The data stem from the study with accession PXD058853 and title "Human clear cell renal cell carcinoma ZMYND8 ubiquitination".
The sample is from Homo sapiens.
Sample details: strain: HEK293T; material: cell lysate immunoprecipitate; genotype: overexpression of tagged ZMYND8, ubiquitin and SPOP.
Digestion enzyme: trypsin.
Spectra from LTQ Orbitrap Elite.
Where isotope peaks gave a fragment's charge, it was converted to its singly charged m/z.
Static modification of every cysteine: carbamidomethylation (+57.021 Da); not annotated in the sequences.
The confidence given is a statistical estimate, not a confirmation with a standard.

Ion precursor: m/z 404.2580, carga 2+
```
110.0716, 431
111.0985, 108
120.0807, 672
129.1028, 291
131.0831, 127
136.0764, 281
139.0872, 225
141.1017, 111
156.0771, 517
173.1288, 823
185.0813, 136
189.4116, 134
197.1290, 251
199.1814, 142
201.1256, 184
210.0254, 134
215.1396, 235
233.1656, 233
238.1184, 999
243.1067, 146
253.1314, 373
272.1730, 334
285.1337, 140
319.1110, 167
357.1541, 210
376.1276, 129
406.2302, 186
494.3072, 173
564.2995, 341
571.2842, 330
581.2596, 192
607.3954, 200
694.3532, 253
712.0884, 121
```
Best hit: SLLLKPH
Confidence in the match: probable
PTMs: none
Elemental formula: C38H66N10O9
Mass error: +0.0 ppm
Share of listed intensity explained: 29%
Cleavages seen: 4 of 6
Species: Homo sapiens
Precursor neutral mass: 806.501 Da
Peak labels:
| m/z | ion |
|---|---|
| 110.0716 | imm(H) |
| 156.0771 | y1 |
| 173.1288 | a2 |
| 201.1256 | b2 |
| 253.1314 | y2 |
| 494.3072 | y4 |
| 607.3954 | y5 |